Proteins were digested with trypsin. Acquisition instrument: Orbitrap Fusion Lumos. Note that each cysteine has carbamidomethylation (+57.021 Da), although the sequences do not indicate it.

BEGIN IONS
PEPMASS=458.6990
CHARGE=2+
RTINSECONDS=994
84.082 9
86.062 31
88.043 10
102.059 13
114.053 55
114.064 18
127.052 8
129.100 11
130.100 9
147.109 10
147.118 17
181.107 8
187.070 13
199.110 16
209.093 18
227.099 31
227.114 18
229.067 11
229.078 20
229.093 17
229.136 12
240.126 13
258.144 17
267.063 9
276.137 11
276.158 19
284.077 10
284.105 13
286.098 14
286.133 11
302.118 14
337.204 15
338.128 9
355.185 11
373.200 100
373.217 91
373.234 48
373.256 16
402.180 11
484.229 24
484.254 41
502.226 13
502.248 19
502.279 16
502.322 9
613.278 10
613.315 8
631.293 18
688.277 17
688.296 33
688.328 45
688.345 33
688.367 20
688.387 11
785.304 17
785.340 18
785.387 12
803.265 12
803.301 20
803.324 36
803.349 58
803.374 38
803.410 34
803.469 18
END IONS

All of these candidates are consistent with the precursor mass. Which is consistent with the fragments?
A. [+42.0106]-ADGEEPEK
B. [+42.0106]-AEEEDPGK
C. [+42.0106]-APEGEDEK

A: [+42.0106]-ADGEEPEK.

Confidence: 0.99
What each peak is:
- y1 +K, 147.109
- y2 +E, 276.158
- y3 +P, 373.200
- y4 +E, 502.248
- y5 +E, 631.293
- y6 +G, 688.328
- y7 +D, 803.349
- y7++, 402.180
- b1 +[+42.0106]-A, 114.053
- b2 +D, 229.078
- b3 +G, 286.098
- y1-H2O, 129.100
- y2-H2O, 258.144
- y3-H2O, 355.185
- y4-H2O, 484.229
- y5-H2O, 613.278
- y7-H2O, 785.340
- a1, 86.062
- imm K-NH3, 84.082